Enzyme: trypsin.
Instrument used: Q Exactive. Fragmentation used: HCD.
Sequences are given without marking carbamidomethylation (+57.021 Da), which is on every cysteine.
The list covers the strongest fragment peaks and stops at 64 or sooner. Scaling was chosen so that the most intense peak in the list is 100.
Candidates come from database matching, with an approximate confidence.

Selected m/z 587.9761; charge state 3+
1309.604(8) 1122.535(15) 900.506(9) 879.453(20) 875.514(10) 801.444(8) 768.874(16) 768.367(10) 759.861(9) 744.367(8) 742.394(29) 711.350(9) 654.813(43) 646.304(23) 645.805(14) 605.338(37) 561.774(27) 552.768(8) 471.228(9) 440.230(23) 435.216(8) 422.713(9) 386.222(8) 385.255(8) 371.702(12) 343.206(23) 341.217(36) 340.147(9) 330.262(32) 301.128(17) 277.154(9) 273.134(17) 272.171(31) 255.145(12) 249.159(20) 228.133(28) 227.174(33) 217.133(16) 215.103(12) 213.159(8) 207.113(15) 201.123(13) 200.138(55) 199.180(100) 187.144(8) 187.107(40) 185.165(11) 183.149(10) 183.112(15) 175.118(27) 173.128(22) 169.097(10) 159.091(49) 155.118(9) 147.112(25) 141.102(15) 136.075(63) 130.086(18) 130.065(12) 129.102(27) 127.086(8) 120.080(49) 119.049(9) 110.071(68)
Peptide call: IINIWGADHHGYIPR, probability 99%
Modified residues: none
Mass error: -2.6 ppm
Matched intensity: 61%
Bond coverage: 10 of 14
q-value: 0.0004
Neutral mass: 1760.906 Da
Explained peaks:
* 110.07 = imm(H)
* 136.08 = imm(Y)
* 159.09 = imm(W)
* 175.12 = y(1)
* 199.18 = a(2)
* 200.14 = int. IN-CO
* 227.17 = b(2)
* 228.13 = int. IN
* 249.16 = int. YI-CO
* 255.15 = y(2)-NH3
* 272.17 = y(2)
* 277.15 = int. YI
* 341.22 = b(3)
* 371.70 = y(6) 2+
* 385.26 = y(3)
* 440.23 = y(7) 2+
* 552.77 = y(10)-H2O 2+
* 561.77 = y(10) 2+
* 605.34 = y(5)
* 645.81 = y(11)-H2O 2+
* 646.30 = y(11)-NH3 2+
* 654.81 = y(11) 2+
* 711.35 = y(12) 2+
* 742.39 = y(6)
* 759.86 = y(13)-NH3 2+
* 768.37 = y(13) 2+
* 768.87 = y(13) 2+ M+1
* 879.45 = y(7)
* 1122.54 = y(10)